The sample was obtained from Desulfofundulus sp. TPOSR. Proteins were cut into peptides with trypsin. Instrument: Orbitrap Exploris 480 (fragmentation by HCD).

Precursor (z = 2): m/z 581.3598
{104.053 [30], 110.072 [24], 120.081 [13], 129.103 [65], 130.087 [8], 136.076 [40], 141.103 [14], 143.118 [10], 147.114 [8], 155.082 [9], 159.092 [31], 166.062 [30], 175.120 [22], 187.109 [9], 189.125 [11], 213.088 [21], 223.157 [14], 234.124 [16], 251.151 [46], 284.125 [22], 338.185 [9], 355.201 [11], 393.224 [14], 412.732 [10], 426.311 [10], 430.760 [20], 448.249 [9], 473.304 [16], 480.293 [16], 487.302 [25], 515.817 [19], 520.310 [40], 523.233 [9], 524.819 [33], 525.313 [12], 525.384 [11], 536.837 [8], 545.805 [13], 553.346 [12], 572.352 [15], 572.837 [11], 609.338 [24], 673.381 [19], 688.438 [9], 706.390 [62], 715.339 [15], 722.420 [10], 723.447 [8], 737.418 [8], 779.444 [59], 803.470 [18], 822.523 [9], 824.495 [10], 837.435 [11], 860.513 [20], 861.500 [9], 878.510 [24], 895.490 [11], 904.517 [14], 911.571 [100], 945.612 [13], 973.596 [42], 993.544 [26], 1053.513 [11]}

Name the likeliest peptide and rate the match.
IHSVRLPGLVA
Chance of being right: 99%
Lower-ranked matches: none in contention

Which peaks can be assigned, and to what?
y9 911.571, b2 251.151, b9 973.596, y10^2 524.819, b9^2 487.302, immonium H 110.072, b8^2 430.760, b8 860.513, y10-H2O^2 515.817, p-H2O^2 572.352, a2 223.157, y2 189.125, b3 338.185, b10^2 536.837